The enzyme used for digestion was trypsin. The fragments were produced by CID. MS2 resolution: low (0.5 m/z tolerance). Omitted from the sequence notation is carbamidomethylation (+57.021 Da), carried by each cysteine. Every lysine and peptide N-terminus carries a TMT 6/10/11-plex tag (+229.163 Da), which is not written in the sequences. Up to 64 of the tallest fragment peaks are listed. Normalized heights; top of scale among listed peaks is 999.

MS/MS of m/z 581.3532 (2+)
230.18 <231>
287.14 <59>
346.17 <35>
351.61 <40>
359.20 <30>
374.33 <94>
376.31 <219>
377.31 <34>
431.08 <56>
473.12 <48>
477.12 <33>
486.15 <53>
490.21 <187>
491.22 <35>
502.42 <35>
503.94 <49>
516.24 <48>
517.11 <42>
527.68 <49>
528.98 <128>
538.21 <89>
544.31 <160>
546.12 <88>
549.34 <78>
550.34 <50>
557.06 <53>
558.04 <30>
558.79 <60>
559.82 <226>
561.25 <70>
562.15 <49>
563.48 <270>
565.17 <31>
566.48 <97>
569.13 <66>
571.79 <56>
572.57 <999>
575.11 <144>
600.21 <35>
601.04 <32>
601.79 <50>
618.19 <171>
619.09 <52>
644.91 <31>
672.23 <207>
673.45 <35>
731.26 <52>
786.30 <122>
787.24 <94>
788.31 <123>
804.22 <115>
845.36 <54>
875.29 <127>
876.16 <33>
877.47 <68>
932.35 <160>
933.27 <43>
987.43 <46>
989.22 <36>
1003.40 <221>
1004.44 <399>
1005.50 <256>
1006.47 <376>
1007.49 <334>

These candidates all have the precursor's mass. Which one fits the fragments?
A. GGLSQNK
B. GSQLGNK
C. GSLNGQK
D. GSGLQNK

D - GSGLQNK. Matched b and y ions stand at 8 for A, 9 for B, 9 for C and 12 for D.

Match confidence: 0.99
What each peak is:
287.14,b1+
346.17,a2+
359.20,y1-NH3+
374.33,b2+
376.31,y1+
377.31,y1+ M+1
431.08,b3+
473.12,y2-NH3+
490.21,y2+
491.22,y2+ M+1
516.24,a4+
544.31,b4+
572.57,precursor-H2O++
600.21,y3-H2O+
618.19,y3+
619.09,y3+ M+1
672.23,b5+
731.26,y4+
786.30,b6+
788.31,y5+
875.29,y6+
876.16,y6+ M+1